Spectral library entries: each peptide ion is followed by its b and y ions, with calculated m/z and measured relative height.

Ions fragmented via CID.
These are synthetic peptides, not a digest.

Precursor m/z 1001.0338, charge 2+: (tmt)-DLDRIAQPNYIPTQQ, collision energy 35
- (345.197 80) = b1
- (376.183 20) = y3
- (458.281 20) = b2
- (473.235 430) = y4
- (521.298 30) = b7^2
- (573.308 130) = b3
- (586.320 50) = y5
- (626.846 100) = b9^2
- (708.378 250) = b10^2
- (729.409 70) = b4
- (749.383 10) = y6
- (764.920 360) = b11^2
- (772.397 40) = y13^2
- (813.446 120) = b12^2
- (842.493 90) = b5
- (863.426 70) = y7
- (863.970 20) = b13^2
- (913.530 210) = b6
- (927.999 360) = b14^2
- (960.479 400) = y8
- (1041.589 569) = b7
- (1088.537 70) = y9
- (1138.642 20) = b8
- (1252.685 70) = b9
- (1272.658 30) = y11
- (1415.748 160) = b10
- (1428.759 140) = y12
- (1528.832 999) = b11
- (1543.786 20) = y13
- (1656.870 60) = y14
- (1726.932 10) = b13
- (1854.991 20) = b14

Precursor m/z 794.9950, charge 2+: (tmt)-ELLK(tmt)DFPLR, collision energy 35
- (359.213 30) = b1
- (385.256 40) = y3
- (472.297 30) = b2
- (529.337 60) = b5^2
- (532.324 999) = y4
- (585.381 20) = b3
- (602.871 30) = b6^2
- (615.892 110) = y8^2
- (647.351 30) = y5
- (651.397 20) = b7^2
- (707.939 40) = b8^2
- (942.639 40) = b4
- (1004.609 20) = y6
- (1057.666 999) = b5
- (1117.693 20) = y7
- (1204.734 50) = b6
- (1230.777 40) = y8
- (1414.871 50) = b8

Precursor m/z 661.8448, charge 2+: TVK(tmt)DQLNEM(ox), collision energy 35
- (295.096 138) = y2
- (409.139 241) = y3
- (514.801 172) = b7^2
- (522.223 172) = y4
- (558.381 344) = b3
- (561.787 999) = y7^2
- (579.322 827) = b8^2
- (611.321 103) = y8^2
- (650.281 69) = y5
- (673.408 172) = b4
- (765.308 172) = y6
- (801.467 241) = b5
- (914.551 620) = b6
- (1028.594 413) = b7
- (1122.566 69) = y7
- (1157.636 207) = b8